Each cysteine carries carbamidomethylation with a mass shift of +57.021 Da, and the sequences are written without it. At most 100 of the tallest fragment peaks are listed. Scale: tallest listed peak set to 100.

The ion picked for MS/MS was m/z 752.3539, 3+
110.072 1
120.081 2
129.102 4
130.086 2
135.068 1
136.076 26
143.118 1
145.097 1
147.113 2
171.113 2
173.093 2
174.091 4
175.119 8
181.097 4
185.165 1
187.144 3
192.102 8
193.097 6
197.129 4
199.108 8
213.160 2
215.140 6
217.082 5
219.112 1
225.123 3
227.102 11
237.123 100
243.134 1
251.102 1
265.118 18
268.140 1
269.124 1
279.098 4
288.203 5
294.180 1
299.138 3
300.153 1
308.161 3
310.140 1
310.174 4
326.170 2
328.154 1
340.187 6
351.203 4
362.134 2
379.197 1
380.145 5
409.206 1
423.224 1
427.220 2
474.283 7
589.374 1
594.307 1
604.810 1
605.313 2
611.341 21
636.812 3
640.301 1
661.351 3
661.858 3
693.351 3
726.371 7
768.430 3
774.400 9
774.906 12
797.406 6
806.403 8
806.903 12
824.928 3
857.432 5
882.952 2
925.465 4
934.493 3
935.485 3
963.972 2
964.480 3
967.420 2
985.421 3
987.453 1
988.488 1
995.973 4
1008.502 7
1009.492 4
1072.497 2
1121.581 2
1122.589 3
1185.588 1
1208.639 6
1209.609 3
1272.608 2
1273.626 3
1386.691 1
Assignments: {"175.12": "y1 +R", "288.20": "y2 +L", "474.28": "y3 +W", "611.34": "y4 +H", "726.37": "y5 +D", "797.41": "y6 +A", "925.47": "y7 +Q", "1072.50": "y8 +M(ox)", "1185.59": "y9 +L", "1272.61": "y10 +S", "636.81": "y10^2", "693.35": "y11^2 +L", "806.40": "y13^2 +PE", "995.97": "y16^2 +YDT", "265.12": "b2 +TY", "1008.50": "y8-CH4SO", "1121.58": "y9-CH4SO", "604.81": "y10-CH4SO^2", "661.35": "y11-CH4SO^2", "774.40": "y13-CH4SO^2", "963.97": "y16-CH4SO^2", "987.45": "y16-NH3^2", "237.12": "a2", "171.11": "internal-TP-CO", "181.10": "internal-TP-H2O", "199.11": "internal-TP", "215.14": "internal-EL-CO", "217.08": "internal-DT", "225.12": "internal-EL-H2O", "227.10": "internal-PE", "243.13": "internal-EL", "251.10": "internal-YD-CO", "279.10": "internal-YD", "340.19": "internal-PEL", "362.13": "internal-YDT-H2O", "380.15": "internal-YDT", "427.22": "internal-PELS", "110.07": "imm. H", "136.08": "imm. Y", "661.86": "y11-CH4SO^2 M+1", "774.91": "y13-CH4SO^2 M+1", "806.90": "y13^2 M+1", "964.48": "y16-CH4SO^2 M+1"}
Likeliest peptide: TYYDTPELSLM(ox)QADHWLR, near certain
PTMs: oxidation on M11
Molecular formula: C101H147N25O32S
Precursor mass error: +1.5 ppm
Protein: Thiamine-triphosphatase (THTPA, Q9BU02)
Residues: 38-55

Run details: Source organism: Homo sapiens. Peptide fragmentation: HCD.